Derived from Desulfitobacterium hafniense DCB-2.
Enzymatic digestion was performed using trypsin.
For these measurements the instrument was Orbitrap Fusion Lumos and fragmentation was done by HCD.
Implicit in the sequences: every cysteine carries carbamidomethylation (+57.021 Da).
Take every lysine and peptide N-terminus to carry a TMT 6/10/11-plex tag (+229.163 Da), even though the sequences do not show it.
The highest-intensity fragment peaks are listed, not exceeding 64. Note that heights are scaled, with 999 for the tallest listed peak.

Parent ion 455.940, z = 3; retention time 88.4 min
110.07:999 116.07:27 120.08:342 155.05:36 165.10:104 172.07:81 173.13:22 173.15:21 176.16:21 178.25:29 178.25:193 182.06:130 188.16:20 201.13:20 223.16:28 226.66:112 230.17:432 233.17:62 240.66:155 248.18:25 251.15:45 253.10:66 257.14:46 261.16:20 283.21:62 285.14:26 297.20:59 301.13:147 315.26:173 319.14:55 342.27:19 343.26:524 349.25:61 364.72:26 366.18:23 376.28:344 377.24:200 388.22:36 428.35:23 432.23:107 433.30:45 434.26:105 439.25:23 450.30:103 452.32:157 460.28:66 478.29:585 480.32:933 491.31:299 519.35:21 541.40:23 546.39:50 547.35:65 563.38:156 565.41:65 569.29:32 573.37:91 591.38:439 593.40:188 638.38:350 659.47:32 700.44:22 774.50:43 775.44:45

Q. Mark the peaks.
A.
ion	m/z
y1 +K	376.28
y2 +D	491.31
y3 +F	638.38
y4 +H	775.44
y4^2	388.22
b1 +F	377.24
b2 +T	478.29
b3 +L	591.38
b4^2 +H	364.72
b2-18	460.28
b3-18	573.37
a1	349.25
a2	450.30
a3	563.38
LH-28 internal	223.16
LH internal	251.15
HF-28 internal	257.14
HF internal	285.14
Imm-H	110.07
Imm-F	120.08
whole tag	230.17

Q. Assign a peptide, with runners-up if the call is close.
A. FTLHFDK
Match probability: 99%
Other possibilities: none found